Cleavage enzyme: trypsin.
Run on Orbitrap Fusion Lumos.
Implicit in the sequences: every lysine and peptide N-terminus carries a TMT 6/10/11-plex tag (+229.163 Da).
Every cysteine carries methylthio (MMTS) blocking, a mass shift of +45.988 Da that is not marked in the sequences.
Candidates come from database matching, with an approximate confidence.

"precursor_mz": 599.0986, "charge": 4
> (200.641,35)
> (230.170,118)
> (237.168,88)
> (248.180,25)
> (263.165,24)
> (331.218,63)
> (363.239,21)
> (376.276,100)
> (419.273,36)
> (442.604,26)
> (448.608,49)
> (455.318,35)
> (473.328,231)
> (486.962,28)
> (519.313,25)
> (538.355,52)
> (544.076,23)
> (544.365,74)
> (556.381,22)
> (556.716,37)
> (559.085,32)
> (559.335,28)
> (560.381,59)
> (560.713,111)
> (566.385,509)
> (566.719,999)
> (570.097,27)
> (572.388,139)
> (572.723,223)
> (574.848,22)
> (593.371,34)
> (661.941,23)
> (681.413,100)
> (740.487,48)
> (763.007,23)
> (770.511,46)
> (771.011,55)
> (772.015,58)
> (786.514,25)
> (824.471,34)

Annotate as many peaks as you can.
376.28 [y1], 473.33 [y2], 237.17 [y2++], 544.37 [y3], 740.49 [y5], 419.27 [y6++], 331.22 [b1], 824.47 [b6], 455.32 [y2-H2O], 681.41 [b9-H3PO4++], 230.17 [tag ion]

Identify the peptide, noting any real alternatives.
- TPPPTTPKT(+79.97)PPPVAPK	90%
- TPPPTT(+79.97)PKTPPPVAPK	5%
Localization is not certain.

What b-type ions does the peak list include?
b1 and b6.

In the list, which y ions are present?
y1, y2, y3, y5 and y6.

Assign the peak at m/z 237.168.
The annotation at m/z 237.168 is y2++, which stands for the last 2 residues (PK), charge 2+.